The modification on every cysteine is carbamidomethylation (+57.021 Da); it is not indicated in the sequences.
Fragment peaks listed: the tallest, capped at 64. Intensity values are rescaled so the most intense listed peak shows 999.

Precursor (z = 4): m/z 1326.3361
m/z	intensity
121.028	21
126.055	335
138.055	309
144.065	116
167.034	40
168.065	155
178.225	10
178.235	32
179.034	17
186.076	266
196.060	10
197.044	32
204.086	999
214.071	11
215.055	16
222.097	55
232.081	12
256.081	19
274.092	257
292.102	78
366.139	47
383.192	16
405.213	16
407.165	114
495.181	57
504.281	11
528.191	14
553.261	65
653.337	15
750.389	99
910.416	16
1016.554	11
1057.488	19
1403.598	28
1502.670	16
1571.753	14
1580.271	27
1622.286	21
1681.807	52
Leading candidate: YIQVVYLHNNNISVVGSSDFCPPGHNTK plus an N-glycan near 2143 Da; its composition is open
Confidence: probable
Observed mass: 5301.315 Da
Matched peaks: y6 653.337; y7 750.389; y8 910.416; y9 1057.488; y13 1403.598; y14 1502.670; b3 405.213; b4 504.281; b8 1016.554; HexNAc fragment oxonium 138.055; HexNAc fragment oxonium 144.065; HexNAc-2H2O oxonium 168.065; HexNAc-H2O oxonium 186.076; HexNAc oxonium 204.086; HexHexNAc oxonium 366.139; Hex2HexNAc oxonium 528.191; Y0++ 1580.271; Y1++ 1681.807

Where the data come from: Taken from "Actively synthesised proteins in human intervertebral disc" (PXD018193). Sample origin: Homo sapiens. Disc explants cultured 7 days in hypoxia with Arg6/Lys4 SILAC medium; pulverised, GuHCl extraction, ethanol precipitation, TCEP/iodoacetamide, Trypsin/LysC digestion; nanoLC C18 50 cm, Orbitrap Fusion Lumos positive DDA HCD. Experimental condition: material: annulus fibrosus; treatment: ex vivo explant culture with heavy arginine and lysine in hypoxia (1% oxygen); time: 7 days; medium: arginine- and lysine-free alpha-MEM with 10% dialysed FBS, Arg6 and Lys4. Digestion protease: trypsin. Spectra from Orbitrap Fusion Lumos, fragmentation method HCD.